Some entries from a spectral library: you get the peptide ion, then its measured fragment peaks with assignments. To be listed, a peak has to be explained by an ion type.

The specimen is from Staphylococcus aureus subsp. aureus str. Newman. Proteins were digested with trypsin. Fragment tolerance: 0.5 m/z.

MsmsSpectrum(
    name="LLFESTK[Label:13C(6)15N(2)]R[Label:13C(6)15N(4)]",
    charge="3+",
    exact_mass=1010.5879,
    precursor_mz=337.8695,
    ms2=[
    (393.18, 10000, "y6++"),
    (449.76, 3005, "y7++"),
    (199.17, 1475, "a2"),
    (227.16, 891, "b2"),
    (384.30, 230, "y6-H2O++")
]
)
ID confidence: 0.99